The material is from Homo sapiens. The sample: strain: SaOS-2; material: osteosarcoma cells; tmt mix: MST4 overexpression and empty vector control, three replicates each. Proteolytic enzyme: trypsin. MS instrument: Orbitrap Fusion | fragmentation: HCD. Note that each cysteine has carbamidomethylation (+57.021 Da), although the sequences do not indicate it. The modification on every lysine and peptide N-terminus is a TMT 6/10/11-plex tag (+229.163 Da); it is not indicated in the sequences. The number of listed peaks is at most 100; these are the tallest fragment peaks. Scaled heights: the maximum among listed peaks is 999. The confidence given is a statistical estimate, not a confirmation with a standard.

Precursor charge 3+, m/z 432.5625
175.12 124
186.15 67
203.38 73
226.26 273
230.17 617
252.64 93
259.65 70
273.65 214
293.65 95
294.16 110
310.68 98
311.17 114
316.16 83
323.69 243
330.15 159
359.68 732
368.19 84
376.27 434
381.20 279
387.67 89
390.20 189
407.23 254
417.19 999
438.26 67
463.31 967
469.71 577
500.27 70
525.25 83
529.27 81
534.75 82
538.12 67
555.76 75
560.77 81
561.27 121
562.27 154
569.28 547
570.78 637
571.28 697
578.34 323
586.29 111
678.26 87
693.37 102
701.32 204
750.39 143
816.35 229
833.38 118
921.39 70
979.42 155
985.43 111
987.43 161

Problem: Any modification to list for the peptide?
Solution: No, none to report.

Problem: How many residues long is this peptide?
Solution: Residues: 7.

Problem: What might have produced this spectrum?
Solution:
- CRGDDSK, 0.99

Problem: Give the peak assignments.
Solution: {"b5++": 417.19, "y2": 463.31, "b4++": 359.68, "cleaved tag": 230.17, "y1": 376.27, "y3": 578.34, "b5-NH3": 816.35, "b2++": 273.65, "b4-NH3": 701.32, "b1": 390.20, "y5": 750.39, "b5": 833.38, "b3-NH3": 586.29, "y4": 693.37, "b3-NH3++": 293.65, "b2-NH3": 529.27}